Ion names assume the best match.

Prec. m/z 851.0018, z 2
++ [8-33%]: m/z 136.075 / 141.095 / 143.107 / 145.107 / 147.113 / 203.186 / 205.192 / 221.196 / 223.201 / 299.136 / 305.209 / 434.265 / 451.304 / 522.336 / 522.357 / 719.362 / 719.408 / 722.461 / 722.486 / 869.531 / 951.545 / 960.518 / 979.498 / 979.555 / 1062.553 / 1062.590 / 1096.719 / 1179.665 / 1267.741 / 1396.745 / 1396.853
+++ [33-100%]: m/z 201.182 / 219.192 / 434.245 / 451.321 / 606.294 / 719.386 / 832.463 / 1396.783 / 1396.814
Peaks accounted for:
- y1, 451.321
- y2, 522.357
- y4, 722.461
- y5, 869.531
- y9, 1267.741
- b1, 434.245
- b3, 606.294
- b4, 719.386
- b5, 832.463
- b6, 979.555
- b8, 1179.665
- b7-H2O, 1062.590
- a6, 951.545
- cleaved tag, 305.209
ID: (itraq8)-EGDLLFTVAK(itraq8)
Reliability: 0.99
Elemental formula: C64[13C]14H129N17[15N]2O22; Monoisotopic mass: 1699.9970 Da; Share of listed intensity explained: 44%; Protein's organism: Felis catus; Residues the ladder does not order: G2-D3, T7-V8

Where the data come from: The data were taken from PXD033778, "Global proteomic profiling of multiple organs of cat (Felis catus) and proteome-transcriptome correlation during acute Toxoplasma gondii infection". The sample was obtained from Felis catus. Sample conditions: time: 7 days post-infection. The peptides result from digestion with trypsin. Measured on TripleTOF 5600.